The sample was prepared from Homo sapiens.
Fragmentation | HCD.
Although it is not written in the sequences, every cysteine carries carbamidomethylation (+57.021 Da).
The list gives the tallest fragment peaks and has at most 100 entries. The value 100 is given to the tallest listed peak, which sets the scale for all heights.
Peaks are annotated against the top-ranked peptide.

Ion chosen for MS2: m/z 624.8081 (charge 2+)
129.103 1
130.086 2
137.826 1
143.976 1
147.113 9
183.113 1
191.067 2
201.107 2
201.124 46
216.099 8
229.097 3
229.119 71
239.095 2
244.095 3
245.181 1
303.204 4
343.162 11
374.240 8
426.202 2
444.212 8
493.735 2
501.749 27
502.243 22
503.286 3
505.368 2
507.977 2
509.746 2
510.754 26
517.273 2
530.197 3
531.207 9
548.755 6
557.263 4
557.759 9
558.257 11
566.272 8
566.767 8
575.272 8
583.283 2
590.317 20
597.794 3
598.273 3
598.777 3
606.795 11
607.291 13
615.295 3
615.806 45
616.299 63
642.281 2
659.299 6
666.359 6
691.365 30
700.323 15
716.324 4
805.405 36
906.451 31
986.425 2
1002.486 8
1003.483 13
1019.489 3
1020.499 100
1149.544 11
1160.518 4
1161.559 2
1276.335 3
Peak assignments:
| m/z | ion |
|---|---|
| 147.113 | y1 |
| 303.204 | y3 |
| 374.240 | y4 |
| 503.286 | y5 |
| 590.317 | y6 |
| 691.365 | y7 |
| 805.405 | y8 |
| 906.451 | y9 |
| 1020.499 | y10 |
| 510.754 | y10^2+ |
| 1149.544 | y11 |
| 575.272 | y11^2+ |
| 229.119 | b2 |
| 343.162 | b3 |
| 444.212 | b4 |
| 558.257 | b5 |
| 659.299 | b6 |
| 129.103 | y1-H2O |
| 130.086 | y1-NH3 |
| 1002.486 | y10-H2O |
| 1003.483 | y10-NH3 |
| 501.749 | y10-H2O^2+ |
| 502.243 | y10-NH3^2+ |
| 566.272 | y11-H2O^2+ |
| 566.767 | y11-NH3^2+ |
| 426.202 | b4-H2O |
| 642.281 | b6-NH3 |
| 201.124 | a2 |
| 615.806 | precursor-H2O^2+ |
| 616.299 | precursor-NH3^2+ |
| 216.099 | internal-NT |
| 244.095 | internal-EN |
ID: VENTNTSEAGVK, 0.99
Mods: none; Theoretical neutral mass: 1247.5994 Da; Explained intensity: 83%; Bond coverage: 10 of 11; Source protein: Trafficking protein particle complex subunit 8 (TRAPPC8, Q9Y2L5); Neutral mass: 1247.602 Da; Order taken from the database: G10-V11